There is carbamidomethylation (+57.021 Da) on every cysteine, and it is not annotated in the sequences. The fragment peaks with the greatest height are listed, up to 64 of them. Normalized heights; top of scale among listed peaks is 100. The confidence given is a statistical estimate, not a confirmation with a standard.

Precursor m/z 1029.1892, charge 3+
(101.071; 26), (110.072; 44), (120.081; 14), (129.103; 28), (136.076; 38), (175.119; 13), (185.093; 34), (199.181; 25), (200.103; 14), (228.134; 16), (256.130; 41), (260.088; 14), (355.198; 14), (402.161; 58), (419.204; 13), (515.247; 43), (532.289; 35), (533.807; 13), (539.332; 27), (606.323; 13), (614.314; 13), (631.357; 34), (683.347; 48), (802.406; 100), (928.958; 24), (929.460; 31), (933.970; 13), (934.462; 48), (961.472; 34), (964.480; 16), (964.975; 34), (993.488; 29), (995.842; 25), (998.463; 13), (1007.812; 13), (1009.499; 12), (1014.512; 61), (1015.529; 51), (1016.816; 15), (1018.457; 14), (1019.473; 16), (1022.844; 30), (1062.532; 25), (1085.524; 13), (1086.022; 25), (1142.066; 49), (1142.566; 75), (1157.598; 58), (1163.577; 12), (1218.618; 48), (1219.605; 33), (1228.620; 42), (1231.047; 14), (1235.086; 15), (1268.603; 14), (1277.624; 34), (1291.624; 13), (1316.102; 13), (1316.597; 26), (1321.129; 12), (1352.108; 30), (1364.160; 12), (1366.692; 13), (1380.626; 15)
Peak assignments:
101.07  Q immonium
110.07  H immonium
120.08  F immonium
175.12  y1
260.09  int SDG
355.20  int GTVP
683.35  y13 2+
802.41  y7
929.46  b17 2+
933.97  y17 2+
964.98  b18 2+
993.49  b19 2+
1062.53  y20 2+
1086.02  b21 2+
1142.57  b22 2+
1157.60  y11
1163.58  y22 2+
1228.62  y12
1268.60  y24-NH3 2+
Suggested sequence: KGPHLVQSDGTVPFWAHAGNAIPSSDQIR (confidence 90%)
Modified residues: none | Elemental formula: C137H209N41O41 | Calculated monoisotopic mass: 3084.5530 Da | Error: -2.3 ppm | Matched intensity: 35% | Backbone bonds with an ion: 10 of 28 | Source protein: Protein ERGIC-53 (LMAN1, P49257) | Position in protein: 53-81 | Protein's organism: Homo sapiens | Precursor neutral mass: 3084.546 Da

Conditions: Organism of origin: Homo sapiens. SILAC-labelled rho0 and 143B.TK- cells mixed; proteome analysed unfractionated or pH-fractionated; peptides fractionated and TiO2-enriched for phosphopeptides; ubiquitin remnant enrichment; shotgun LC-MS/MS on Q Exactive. Sample details: material: cells; strain: 143B.TK- and its rho0 derivative (mixed); method: SILAC labelling, Q Exactive; silac mix: rho0 cells versus parental 143B.TK- cells. Spectra were acquired by HCD fragmentation.